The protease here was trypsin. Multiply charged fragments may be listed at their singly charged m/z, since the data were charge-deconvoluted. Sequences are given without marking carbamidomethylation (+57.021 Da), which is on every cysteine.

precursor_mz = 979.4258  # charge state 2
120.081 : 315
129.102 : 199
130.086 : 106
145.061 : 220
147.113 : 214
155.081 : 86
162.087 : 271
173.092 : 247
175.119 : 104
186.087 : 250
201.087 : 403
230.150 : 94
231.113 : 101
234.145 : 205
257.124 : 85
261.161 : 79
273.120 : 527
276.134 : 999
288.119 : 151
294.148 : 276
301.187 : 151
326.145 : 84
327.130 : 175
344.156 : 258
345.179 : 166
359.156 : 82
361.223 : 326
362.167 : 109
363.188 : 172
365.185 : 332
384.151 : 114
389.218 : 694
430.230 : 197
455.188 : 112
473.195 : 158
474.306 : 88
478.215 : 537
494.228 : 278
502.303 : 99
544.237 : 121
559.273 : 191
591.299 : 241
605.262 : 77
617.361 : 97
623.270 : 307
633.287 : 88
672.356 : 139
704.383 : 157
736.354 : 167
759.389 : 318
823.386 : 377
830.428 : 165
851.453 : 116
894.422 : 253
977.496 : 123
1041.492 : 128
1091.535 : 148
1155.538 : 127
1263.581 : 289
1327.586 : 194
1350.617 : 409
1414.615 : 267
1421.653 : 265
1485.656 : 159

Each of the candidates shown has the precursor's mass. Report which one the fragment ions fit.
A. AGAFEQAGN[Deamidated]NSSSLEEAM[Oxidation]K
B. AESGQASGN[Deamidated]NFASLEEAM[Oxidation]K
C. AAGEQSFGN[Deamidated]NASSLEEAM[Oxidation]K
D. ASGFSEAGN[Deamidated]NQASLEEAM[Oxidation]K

B = AESGQASGN[Deamidated]NFASLEEAM[Oxidation]K.

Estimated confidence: 0.90
Peak labels: 120.081 -> immonium F; 129.102 -> y1-H2O; 130.086 -> y1-NH3; 147.113 -> y1; 173.092 -> a2; 201.087 -> b2; 230.150 -> y2-CH4SO; 257.124 -> int. GQA; 273.120 -> int. SGQ; 288.119 -> b3; 294.148 -> y2; 301.187 -> y3-CH4SO; 327.130 -> b4-H2O; 344.156 -> int. SGQA; 365.185 -> y3; 430.230 -> y4-CH4SO; 455.188 -> b5-H2O; 473.195 -> b5; 494.228 -> y4; 544.237 -> b6; 559.273 -> y5-CH4SO; 605.262 -> y5-H2O; 623.270 -> y5; 672.356 -> y6-CH4SO; 736.354 -> y6; 759.389 -> y7-CH4SO; 823.386 -> y7; 830.428 -> y8-CH4SO; 894.422 -> y8; 977.496 -> y9-CH4SO; 1041.492 -> y9; 1091.535 -> y10-CH4SO; 1155.538 -> y10; 1263.581 -> y12-CH4SO; 1327.586 -> y12; 1350.617 -> y13-CH4SO; 1414.615 -> y13; 1421.653 -> y14-CH4SO; 1485.656 -> y14